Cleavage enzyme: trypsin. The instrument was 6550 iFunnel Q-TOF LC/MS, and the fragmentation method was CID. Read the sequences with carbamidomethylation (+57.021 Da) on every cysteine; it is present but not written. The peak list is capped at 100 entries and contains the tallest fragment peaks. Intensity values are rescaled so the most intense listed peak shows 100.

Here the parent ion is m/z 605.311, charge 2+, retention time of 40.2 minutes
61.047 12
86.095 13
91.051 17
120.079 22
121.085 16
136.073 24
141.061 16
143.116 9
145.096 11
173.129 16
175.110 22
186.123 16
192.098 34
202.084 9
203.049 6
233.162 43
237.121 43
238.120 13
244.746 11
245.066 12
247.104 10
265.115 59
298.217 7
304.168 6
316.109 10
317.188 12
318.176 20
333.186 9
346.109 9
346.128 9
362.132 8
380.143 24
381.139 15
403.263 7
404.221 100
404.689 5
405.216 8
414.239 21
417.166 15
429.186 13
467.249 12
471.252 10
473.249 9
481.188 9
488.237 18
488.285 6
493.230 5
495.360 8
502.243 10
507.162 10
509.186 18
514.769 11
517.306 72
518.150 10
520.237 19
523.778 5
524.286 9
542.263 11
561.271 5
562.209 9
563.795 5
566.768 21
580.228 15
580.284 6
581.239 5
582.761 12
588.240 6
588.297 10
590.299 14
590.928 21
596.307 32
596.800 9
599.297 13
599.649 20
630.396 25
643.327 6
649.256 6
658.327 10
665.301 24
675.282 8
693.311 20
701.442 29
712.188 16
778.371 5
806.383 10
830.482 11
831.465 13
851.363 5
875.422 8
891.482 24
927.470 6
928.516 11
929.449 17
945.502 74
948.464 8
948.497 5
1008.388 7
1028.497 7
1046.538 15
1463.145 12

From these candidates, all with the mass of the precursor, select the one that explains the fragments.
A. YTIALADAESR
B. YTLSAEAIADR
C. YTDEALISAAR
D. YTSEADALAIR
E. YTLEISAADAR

C = YTDEALISAAR.

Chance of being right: 0.99
Labelled peaks:
* 86.095 = imm L/I
* 136.073 = imm Y
* 237.121 = a(2)
* 247.104 = b(2)-H2O
* 265.115 = b(2)
* 317.188 = y(3)
* 362.132 = b(3)-H2O
* 380.143 = b(3)
* 404.221 = y(4)
* 473.249 = y(9)++
* 481.188 = a(4)
* 509.186 = b(4)
* 514.769 = y(10)-H2O++
* 517.306 = y(5)
* 523.778 = y(10)++
* 562.209 = b(5)-H2O
* 580.228 = b(5)
* 596.307 = p-H2O++
* 596.800 = p-NH3++
* 630.396 = y(6)
* 693.311 = b(6)
* 701.442 = y(7)
* 806.383 = b(7)
* 830.482 = y(8)
* 875.422 = b(8)-H2O
* 945.502 = y(9)
* 1046.538 = y(10)